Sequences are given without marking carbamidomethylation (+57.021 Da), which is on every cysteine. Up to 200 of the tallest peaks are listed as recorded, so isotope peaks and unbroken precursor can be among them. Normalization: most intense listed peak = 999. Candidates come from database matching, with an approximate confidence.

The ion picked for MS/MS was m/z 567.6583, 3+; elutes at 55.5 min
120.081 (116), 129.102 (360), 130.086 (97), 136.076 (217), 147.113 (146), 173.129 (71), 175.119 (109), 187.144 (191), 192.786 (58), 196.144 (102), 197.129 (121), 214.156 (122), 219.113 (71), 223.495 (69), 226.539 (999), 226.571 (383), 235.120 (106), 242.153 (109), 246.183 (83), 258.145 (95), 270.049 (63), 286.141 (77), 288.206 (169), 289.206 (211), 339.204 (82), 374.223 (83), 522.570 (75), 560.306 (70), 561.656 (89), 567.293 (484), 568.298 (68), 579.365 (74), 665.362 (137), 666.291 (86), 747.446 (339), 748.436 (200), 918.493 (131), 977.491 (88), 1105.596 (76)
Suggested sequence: QIIQLKDDPQLYVK
Confidence: 90%
Runners-up: none
Modified residues: none; Chemical formula: C78H129N19O23; Mass error: +1.3 ppm; Residues whose order the peaks leave open: Q1-I2, I3-L5, P9-Y12
Labelled peaks: 129.102 -> y1-H2O+, 747.446 -> y6+, 136.076 -> immonium Y, 147.113 -> y1+, 665.362 -> y11-NH3++, 214.156 -> a2+, 242.153 -> b2+, 130.086 -> y1-NH3+, 561.656 -> precursor-H2O+++, 977.491 -> y8+, 246.183 -> y2+, 374.223 -> y6++, 339.204 -> int PQL, 1105.596 -> y9+, 579.365 -> b5-NH3+

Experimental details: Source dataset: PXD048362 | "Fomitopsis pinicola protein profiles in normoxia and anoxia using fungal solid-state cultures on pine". The biological source of the sample is Fomitopsis pinicola. Digestion of the proteins employed trypsin. These spectra were measured on Orbitrap Exploris 480.